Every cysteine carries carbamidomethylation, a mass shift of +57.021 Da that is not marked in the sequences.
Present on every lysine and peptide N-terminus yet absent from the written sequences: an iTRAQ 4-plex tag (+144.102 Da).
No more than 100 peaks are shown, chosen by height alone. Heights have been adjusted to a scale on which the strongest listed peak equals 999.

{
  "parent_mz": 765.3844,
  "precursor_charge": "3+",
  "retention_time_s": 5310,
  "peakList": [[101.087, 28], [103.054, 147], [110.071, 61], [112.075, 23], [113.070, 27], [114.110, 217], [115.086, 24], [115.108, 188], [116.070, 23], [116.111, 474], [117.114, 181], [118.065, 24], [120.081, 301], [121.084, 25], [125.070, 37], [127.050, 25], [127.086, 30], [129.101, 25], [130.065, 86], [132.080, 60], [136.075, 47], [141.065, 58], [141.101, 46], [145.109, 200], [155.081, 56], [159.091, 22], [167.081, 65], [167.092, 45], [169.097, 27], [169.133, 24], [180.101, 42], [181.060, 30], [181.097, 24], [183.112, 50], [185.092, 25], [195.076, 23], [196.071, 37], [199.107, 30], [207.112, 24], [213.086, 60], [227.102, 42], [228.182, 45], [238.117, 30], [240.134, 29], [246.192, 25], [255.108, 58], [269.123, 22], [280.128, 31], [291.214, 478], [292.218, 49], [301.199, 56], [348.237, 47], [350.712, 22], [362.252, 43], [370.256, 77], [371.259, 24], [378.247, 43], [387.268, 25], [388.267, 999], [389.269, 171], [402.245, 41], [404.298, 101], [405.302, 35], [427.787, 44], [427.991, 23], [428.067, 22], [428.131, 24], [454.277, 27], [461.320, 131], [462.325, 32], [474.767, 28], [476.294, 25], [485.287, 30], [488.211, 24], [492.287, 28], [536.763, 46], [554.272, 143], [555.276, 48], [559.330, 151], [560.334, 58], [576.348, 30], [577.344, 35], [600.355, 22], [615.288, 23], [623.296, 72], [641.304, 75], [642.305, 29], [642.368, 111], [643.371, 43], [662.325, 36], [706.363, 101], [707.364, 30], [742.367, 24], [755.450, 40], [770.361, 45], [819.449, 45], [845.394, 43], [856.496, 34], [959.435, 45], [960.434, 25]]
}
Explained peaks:
* 291.21 = y1 +K
* 388.27 = y2 +P
* 559.33 = y4 +GN
* 706.36 = y5 +M(+15.99)
* 819.45 = y6 +I
* 554.27 = b3 +FFD
* 641.30 = b4 +S
* 845.39 = b6 +FG
* 959.44 = b7 +N
* 370.26 = y2-H2O
* 485.29 = y3-NH3
* 642.37 = y5-CH4SO
* 755.45 = y6-CH4SO
* 623.30 = b4-H2O
* 770.36 = b5-H2O
* 269.12 = internal GNP
* 120.08 = imm F
* 145.11 = cleaved tag
* 114.11 = reporter ion
* 115.11 = reporter ion
* 116.11 = reporter ion
* 117.11 = reporter ion
* 121.08 = imm F isotope
* 292.22 = y1 isotope
* 371.26 = y2-H2O isotope
* 389.27 = y2 isotope
* 555.28 = b3 isotope
* 560.33 = y4 isotope
* 642.31 = b4 isotope
* 643.37 = y5-CH4SO isotope
* 707.36 = y5 isotope
* 960.43 = b7 isotope
Rank 1: FFDSFGNLSSASAIM(+15.99)GNPK (confidence 0.99)
Molecular formula: C97[13C]6H156N24[15N]2O31S
Calculated mass: 2293.1293 Da
Bond coverage: 9 of 18
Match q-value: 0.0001
Precursor neutral mass: 2293.131 Da
Order taken from the database: F1-D3, F5-G6, L8-A13, G16-N17

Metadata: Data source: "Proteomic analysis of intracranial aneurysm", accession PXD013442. Species sampled: Homo sapiens. Sample conditions: material: brain vessel tissue; groups in itraq mix: control and three intracranial aneurysm subgroups (pooled). Digestion: trypsin. Acquisition: HCD on LTQ Orbitrap.